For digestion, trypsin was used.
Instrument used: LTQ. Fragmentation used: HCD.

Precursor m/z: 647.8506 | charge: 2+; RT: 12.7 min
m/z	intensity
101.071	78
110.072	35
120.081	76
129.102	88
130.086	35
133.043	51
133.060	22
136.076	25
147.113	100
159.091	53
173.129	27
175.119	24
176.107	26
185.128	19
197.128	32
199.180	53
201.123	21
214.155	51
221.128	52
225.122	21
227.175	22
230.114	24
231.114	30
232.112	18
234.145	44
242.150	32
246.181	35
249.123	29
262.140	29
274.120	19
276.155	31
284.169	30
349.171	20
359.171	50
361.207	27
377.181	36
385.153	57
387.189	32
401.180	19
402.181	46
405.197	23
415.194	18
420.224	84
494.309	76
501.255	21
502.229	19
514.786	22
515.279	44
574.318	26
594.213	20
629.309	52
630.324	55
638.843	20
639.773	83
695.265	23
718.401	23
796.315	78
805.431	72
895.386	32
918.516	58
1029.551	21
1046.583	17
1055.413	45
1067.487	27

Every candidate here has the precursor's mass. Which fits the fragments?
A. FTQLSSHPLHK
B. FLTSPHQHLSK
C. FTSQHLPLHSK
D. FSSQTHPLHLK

A = FTQLSSHPLHK.

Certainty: very strong
Assignments:
101.071  Q immonium
110.072  H immonium
120.081  F immonium
129.102  y1-H2O
130.086  y1-NH3
147.113  y1
221.128  a2
231.114  b2-H2O
249.123  b2
284.169  y2
359.171  b3-H2O
377.181  b3
494.309  y4
514.786  y9-H2O++
515.279  y9-NH3++
574.318  y10++
638.843  precursor-H2O++
718.401  y6
805.431  y7
918.516  y8
1029.551  y9-NH3
1046.583  y9
Probable co-eluting peptide: QLC(cam)VTTC(cam)GDDK, 2+, precursor 648.78. Ions: b2 242.150, y2 262.140, b3 402.181, y6 695.265, y7 796.315, y8 895.386, y9 1055.413